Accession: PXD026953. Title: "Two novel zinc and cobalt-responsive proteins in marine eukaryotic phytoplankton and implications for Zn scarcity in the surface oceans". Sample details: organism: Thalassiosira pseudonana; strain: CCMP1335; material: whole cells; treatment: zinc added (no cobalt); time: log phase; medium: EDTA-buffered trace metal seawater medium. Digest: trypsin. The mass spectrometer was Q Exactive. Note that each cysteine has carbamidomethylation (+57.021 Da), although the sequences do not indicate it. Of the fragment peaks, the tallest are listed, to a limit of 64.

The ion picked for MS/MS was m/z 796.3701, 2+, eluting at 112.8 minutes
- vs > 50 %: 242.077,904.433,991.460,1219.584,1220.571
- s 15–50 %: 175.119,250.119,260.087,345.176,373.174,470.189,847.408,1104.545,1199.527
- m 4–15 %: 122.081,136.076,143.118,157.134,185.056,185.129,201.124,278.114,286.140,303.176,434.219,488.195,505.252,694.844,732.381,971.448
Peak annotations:
| m/z | ion |
|---|---|
| 175.119 | y1 |
| 303.176 | y2 |
| 434.219 | y3 |
| 505.252 | y4 |
| 732.381 | y6 |
| 847.408 | y7 |
| 904.433 | y8 |
| 991.460 | y9 |
| 1104.545 | y10 |
| 1219.584 | y11 |
| 260.087 | b3 |
| 373.174 | b4 |
| 488.195 | b5 |
| 185.056 | b2-H2O |
| 242.077 | b3-H2O |
| 470.189 | b5-H2O |
| 345.176 | a4 |
| 157.134 | internal LA-CO |
| 185.129 | internal LA |
| 201.124 | internal LS |
| 286.140 | internal GID |
What it could be:
  DSGIDLSGDNLAMQR [0.99]
Modifications: none | Calculated monoisotopic mass: 1590.7308 Da | Intensity explained: 76% | Observed mass: 1590.726 Da | Residues the ladder does not order: D1-G3, N10-L11